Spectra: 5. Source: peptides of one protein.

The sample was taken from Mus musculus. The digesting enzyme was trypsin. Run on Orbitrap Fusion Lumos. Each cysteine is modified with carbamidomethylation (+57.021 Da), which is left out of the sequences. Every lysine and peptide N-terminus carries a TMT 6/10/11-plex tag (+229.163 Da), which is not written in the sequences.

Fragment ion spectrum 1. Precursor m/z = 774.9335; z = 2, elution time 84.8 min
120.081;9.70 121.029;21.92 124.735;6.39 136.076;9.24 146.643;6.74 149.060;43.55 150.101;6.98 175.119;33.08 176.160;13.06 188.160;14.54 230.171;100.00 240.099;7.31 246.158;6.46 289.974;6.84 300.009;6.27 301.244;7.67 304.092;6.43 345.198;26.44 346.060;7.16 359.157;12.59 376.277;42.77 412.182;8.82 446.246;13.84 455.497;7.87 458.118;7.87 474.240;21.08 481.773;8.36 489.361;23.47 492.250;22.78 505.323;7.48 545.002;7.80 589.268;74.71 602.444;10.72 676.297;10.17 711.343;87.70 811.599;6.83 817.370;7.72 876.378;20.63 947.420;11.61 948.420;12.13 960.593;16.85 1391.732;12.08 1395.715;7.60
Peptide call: DEDSAEALLK, probability 99%
Marked peaks: 230.171 = whole tag, 345.198 = b1+, 359.157 = internal-SAEA, 376.277 = y1+, 446.246 = a2+, 474.240 = b2+, 489.361 = y2+, 589.268 = b3+, 602.444 = y3+, 676.297 = b4+, 876.378 = b6+, 947.420 = b7+, 948.420 = b7+ iso1, 960.593 = y7+

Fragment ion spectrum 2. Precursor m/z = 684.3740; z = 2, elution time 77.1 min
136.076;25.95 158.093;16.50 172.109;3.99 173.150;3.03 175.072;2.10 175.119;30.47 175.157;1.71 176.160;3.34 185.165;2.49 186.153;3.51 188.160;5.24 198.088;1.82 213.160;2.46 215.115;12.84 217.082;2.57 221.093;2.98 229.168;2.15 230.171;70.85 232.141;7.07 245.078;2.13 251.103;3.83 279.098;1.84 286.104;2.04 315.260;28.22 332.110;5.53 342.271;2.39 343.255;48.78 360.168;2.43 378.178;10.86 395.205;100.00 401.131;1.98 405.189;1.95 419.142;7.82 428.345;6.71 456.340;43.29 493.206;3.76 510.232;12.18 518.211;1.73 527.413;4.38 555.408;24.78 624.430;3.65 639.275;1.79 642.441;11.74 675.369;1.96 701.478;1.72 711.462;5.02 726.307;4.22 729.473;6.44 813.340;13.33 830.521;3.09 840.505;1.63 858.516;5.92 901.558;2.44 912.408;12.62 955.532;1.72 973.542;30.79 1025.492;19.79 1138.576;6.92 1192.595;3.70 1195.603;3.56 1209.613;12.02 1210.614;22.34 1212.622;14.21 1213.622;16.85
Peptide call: LLVSSEDYGR, probability 99%
Marked peaks: 136.076 = Imm-Y, 158.093 = y1-NH3+, 175.072 = internal-SS, 175.119 = y1+, 185.165 = internal-LV-CO, 213.160 = internal-LV, 215.115 = y2-NH3+, 217.082 = internal-SE, 221.093 = internal-YG, 230.171 = whole tag, 232.141 = y2+, 245.078 = internal-ED, 251.103 = internal-DY-CO, 279.098 = internal-DY, 315.260 = a1+, 332.110 = internal-SED, 343.255 = b1+, 378.178 = y3-NH3+, 395.205 = y3+, 419.142 = internal-SSED, 428.345 = a2+, 456.340 = b2+, 493.206 = y4-NH3+, 510.232 = y4+, 527.413 = a3+, 555.408 = b3+, 624.430 = b4-H2O+, 639.275 = y5+, 642.441 = b4+, 675.369 = parent-H2O++, 701.478 = a5+, 711.462 = b5-H2O+, 726.307 = y6+, 729.473 = b5+, 813.340 = y7+, 830.521 = a6+, 840.505 = b6-H2O+, 858.516 = b6+, 912.408 = y8+, 955.532 = b7-H2O+, 973.542 = b7+, 1025.492 = y9+

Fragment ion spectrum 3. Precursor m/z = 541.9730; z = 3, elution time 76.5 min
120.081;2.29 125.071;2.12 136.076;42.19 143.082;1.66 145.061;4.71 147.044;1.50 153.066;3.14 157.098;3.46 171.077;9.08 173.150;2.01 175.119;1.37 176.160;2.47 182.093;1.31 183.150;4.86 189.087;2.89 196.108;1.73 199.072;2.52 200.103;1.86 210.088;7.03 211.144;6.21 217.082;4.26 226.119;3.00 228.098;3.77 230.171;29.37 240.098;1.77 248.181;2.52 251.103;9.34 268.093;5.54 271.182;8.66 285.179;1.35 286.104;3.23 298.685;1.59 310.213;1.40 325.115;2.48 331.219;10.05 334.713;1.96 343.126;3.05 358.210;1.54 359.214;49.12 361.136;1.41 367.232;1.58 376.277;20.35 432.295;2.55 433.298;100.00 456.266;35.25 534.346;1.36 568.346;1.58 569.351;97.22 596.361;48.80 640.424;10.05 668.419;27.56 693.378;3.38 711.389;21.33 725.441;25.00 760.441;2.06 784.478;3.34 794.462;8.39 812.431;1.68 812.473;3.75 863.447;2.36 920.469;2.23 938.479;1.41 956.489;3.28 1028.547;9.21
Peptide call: EPIVGSTDYGK, probability 99%
Marked peaks: 136.076 = Imm-Y, 145.061 = internal-GS, 157.098 = internal-VG, 171.077 = internal-ST-H2O, 183.150 = internal-PI-CO, 189.087 = internal-ST, 199.072 = internal-TD-H2O, 211.144 = internal-PI, 217.082 = internal-TD, 230.171 = whole tag, 298.685 = y3++, 310.213 = internal-PIV, 331.219 = a1+, 359.214 = b1+, 361.136 = internal-GSTD, 367.232 = internal-PIVG, 376.277 = y1+, 433.298 = y2+, 456.266 = b2+, 569.351 = b3+, 596.361 = y3+, 640.424 = a4+, 668.419 = b4+, 693.378 = y4-H2O+, 711.389 = y4+, 725.441 = b5+, 784.478 = a6+, 794.462 = b6-H2O+, 812.431 = y5+, 812.473 = b6+, 938.479 = y7-H2O+, 956.489 = y7+, 1028.547 = b8+

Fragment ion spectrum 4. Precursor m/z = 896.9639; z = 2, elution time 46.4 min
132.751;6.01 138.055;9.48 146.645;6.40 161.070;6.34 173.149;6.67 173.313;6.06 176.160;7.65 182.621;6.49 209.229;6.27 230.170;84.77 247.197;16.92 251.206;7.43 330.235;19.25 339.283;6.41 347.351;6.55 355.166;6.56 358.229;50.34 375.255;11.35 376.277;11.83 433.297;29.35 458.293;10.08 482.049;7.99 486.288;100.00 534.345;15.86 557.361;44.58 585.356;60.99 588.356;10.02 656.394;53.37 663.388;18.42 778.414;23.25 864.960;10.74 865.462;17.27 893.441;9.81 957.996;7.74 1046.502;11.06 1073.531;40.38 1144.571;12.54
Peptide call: QQVAPM[Oxidation]DDETGK, probability 99%
Marked peaks: 230.170 = whole tag, 330.235 = a1+, 358.229 = b1+, 376.277 = y1+, 433.297 = y2+, 458.293 = a2+, 486.288 = b2+, 534.345 = y3+, 557.361 = a3+, 585.356 = b3+, 656.394 = b4+, 663.388 = y4+, 778.414 = y5+, 864.960 = parent-CH4SO++, 865.462 = parent-CH4SO++ iso1, 893.441 = y6+, 1073.531 = y8-CH4SO+, 1144.571 = y9-CH4SO+

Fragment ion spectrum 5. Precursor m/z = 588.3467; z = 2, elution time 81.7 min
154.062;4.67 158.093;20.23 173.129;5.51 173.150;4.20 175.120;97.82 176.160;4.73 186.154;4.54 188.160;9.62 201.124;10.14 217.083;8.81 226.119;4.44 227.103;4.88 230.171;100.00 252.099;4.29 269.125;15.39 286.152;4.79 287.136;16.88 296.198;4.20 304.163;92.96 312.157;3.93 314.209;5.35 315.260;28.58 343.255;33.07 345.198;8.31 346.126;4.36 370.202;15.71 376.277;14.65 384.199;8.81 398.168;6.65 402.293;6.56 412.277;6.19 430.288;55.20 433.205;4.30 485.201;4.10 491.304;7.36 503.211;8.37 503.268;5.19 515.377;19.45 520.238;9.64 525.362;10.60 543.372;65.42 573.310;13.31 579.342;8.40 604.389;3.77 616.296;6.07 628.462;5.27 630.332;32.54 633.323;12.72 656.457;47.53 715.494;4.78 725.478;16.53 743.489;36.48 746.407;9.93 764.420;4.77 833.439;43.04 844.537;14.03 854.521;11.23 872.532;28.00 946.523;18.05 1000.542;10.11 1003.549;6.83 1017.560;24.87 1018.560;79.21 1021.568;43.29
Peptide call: LSILSEER, probability 99%
Marked peaks: 158.093 = y1-NH3+, 173.129 = internal-SI-CO, 175.120 = y1+, 201.124 = internal-SI, 217.083 = internal-SE, 230.171 = whole tag, 286.152 = y2-H2O+, 287.136 = y2-NH3+, 296.198 = internal-SIL-H2O, 304.163 = y2+, 314.209 = internal-SIL, 315.260 = a1+, 343.255 = b1+, 346.126 = internal-SEE, 402.293 = a2+, 412.277 = b2-H2O+, 430.288 = b2+, 433.205 = y3+, 503.211 = y4-NH3+, 515.377 = a3+, 520.238 = y4+, 525.362 = b3-H2O+, 543.372 = b3+, 579.342 = parent-H2O++, 616.296 = y5-NH3+, 628.462 = a4+, 633.323 = y5+, 656.457 = b4+, 715.494 = a5+, 725.478 = b5-H2O+, 743.489 = b5+, 746.407 = y6+, 833.439 = y7+, 844.537 = a6+, 854.521 = b6-H2O+, 872.532 = b6+
Probable co-eluting peptide: DIDGHMVCLDK, 3+, precursor 587.64. Ions: 376.277 = y1+, 491.304 = y2+, 573.310 = b3+, 604.389 = y3+, 630.332 = b4+, 764.420 = y4+

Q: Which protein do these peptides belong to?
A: Spectrin alpha chain, non-erythrocytic 1 (Sptan1, P16546).